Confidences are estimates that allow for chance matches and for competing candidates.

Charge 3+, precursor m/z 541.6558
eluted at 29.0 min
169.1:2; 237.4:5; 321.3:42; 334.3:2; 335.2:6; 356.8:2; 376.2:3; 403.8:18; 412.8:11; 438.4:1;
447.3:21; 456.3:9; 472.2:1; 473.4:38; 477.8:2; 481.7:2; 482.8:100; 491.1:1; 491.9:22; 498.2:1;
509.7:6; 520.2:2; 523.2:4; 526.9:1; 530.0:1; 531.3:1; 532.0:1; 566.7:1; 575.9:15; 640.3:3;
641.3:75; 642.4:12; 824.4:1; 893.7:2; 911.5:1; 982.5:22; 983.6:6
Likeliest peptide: [+229.1629]-PEPTK[+42.0106]SAPAPK[+229.1629]
Estimated probability: 99%
Alternatives: n/a
Precursor mass error: +0.7 ppm
Bond coverage: 5 of 10
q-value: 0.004
Precursor neutral mass: 1621.946 Da
Stretches of unproven order: P1-K5, P8-A9
Explained peaks: y2^2 = 237.4 | y4^2 = 321.3 | y5^2 = 356.8 | y1 = 376.2 | b5-18^2 = 403.8 | b5^2 = 412.8 | b6-18^2 = 447.3 | b2 or b6^2 = 456.3 | y2 = 473.4 | b7-18^2 = 482.8 | b7^2 = 491.9 | b9^2 = 575.9 | y4 = 641.3 | y4 isotope = 642.4 | b5 = 824.4 | b6 = 911.5 | b7 = 982.5 | b7 isotope = 983.6

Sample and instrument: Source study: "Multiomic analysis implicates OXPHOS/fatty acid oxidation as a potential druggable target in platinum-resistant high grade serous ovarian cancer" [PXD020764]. This one is from Homo sapiens. The sample: material: cells; health: high grade serous ovarian cancer; extract: acetyl-lysine peptide enrichment (acetylome); multiplexed conditions: cell line pairs (platinum-sensitive and resistant), carboplatin 8 h, 24 h or vehicle, plus bridge channel. Digestion of the proteins employed trypsin. Instrument: Orbitrap Fusion; fragmentation: CID. The fragment scans are low resolution (about ±0.5 m/z).